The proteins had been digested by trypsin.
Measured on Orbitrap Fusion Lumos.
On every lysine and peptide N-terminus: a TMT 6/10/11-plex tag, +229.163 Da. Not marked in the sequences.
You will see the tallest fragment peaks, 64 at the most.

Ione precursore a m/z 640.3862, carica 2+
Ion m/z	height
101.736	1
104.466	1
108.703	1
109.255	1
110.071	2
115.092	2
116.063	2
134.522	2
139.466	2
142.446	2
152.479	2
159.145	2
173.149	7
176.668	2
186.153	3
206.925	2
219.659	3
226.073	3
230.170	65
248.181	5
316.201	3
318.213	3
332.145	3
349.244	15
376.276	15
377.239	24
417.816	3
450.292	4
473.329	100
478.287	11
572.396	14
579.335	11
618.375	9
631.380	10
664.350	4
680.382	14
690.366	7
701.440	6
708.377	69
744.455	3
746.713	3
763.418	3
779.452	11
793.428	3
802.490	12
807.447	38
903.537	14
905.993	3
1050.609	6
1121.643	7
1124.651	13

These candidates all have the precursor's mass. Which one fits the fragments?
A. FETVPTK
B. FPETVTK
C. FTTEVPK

C fits best.

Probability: 0.99
What each peak is: cleaved tag = 230.170 | internal TTE = 332.145 | a1 = 349.244 | y1 = 376.276 | b1 = 377.239 | a2 = 450.292 | y2 = 473.329 | b2 = 478.287 | y3 = 572.396 | b3 = 579.335 | parent-H2O^2 = 631.380 | a4 = 680.382 | b4-H2O = 690.366 | y4 = 701.440 | b4 = 708.377 | a5 = 779.452 | y5 = 802.490 | b5 = 807.447 | y6 = 903.537